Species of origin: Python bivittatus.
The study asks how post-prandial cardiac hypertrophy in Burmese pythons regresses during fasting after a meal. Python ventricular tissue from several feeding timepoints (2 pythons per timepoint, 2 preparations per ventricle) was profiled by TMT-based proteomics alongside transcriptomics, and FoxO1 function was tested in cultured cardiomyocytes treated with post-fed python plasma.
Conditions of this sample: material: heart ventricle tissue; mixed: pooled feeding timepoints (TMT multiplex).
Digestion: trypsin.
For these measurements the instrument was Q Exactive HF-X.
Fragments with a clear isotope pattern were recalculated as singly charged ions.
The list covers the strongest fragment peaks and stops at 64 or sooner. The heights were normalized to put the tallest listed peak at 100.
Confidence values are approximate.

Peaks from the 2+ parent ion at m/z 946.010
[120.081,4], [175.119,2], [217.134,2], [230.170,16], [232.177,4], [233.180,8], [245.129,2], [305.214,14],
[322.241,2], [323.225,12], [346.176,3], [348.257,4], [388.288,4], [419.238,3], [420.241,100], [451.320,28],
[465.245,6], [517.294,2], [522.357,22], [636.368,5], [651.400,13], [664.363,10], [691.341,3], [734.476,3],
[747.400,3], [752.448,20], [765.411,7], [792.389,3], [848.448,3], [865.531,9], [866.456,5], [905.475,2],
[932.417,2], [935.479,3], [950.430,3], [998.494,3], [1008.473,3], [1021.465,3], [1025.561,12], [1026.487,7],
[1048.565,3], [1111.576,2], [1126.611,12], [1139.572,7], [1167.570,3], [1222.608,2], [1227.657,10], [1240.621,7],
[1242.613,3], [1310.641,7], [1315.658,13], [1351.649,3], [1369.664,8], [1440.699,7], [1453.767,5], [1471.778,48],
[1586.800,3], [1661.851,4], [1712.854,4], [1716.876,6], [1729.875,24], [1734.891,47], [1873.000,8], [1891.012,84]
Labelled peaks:
* 120.081 = F immonium
* 217.134 = int(PF-CO)
* 245.129 = int(PF)
* 305.214 = whole tag
* 346.176 = int(PFT)
* 420.241 = b1
* 451.320 = y1
* 517.294 = b2
* 522.357 = y2
* 636.368 = a3
* 651.400 = y3
* 664.363 = b3
* 747.400 = b4-H2O
* 752.448 = y4
* 765.411 = b4
* 848.448 = b5-H2O
* 865.531 = y5
* 866.456 = b5
* 998.494 = a6
* 1008.473 = b6-H2O
* 1025.561 = y6
* 1026.487 = b6
* 1111.576 = a7
* 1126.611 = y7
* 1139.572 = b7
* 1222.608 = b8-H2O
* 1227.657 = y8
* 1240.621 = b8
* 1351.649 = b9-H2O
* 1369.664 = b9
* 1440.699 = b10
* 1453.767 = y10-H2O
* 1471.778 = y10
* 1891.012 = precursor
Top hit: (+304.21)-DPFTTC(+57.02)LTEAK(+304.21) (99%)
Elemental formula: C71[13C]14H137N15[15N]4O26S
Monoisotopic mass: 1890.0054 Da
Share of listed intensity explained: 70%
Backbone bonds with an ion: 10 of 10
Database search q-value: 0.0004
From protein: Alpha-sarcoglycan isoform X1 (SGCA, A0A9F2NVR6)
Organism: Python bivittatus
Residues the ladder does not order: none